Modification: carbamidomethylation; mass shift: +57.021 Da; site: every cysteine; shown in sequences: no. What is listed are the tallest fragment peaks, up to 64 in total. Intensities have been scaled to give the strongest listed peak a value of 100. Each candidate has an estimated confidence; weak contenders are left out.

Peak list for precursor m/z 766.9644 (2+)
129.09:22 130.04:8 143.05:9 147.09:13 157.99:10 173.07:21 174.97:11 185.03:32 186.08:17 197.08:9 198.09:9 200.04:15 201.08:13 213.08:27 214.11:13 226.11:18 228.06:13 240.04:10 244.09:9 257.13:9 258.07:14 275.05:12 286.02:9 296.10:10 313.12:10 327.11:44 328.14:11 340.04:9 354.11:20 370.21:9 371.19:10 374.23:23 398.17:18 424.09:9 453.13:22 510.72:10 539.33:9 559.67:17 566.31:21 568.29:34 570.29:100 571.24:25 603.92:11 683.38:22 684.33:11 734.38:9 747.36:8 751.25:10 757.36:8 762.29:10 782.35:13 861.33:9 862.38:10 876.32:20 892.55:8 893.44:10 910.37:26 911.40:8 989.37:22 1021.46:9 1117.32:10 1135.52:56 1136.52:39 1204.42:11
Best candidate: LVNAPQQVIPVVQK
How sure: 0.99
PTMs: none
Elemental formula: C70H121N19O19
Backbone bonds with an ion: 10 of 13
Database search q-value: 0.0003
Species: Exaiptasia diaphana
Order taken from the database: L1-V2, P5-Q6, P10-V11
Peak labels: 147.09 (y1) | 185.03 (a2) | 213.08 (b2) | 257.13 (y2-H2O) | 258.07 (y2-NH3) | 275.05 (y2) | 327.11 (b3) | 370.21 (a4) | 374.23 (y3) | 398.17 (b4) | 568.29 (y10(2+)) | 570.29 (y5) | 571.24 (y5 M+1) | 603.92 (y11(2+)) | 683.38 (y6) | 684.33 (y6 M+1) | 734.38 (b7-NH3) | 751.25 (b7) | 782.35 (y7) | 893.44 (y8-NH3) | 910.37 (y8) | 911.40 (y8 M+1) | 1135.52 (y10) | 1136.52 (y10 M+1)

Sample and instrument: This one is from Exaiptasia diaphana. Digest: trypsin. Instrument and fragmentation method: Orbitrap Fusion Lumos, HCD. Low-resolution MS/MS; allow 0.5 m/z on fragment masses.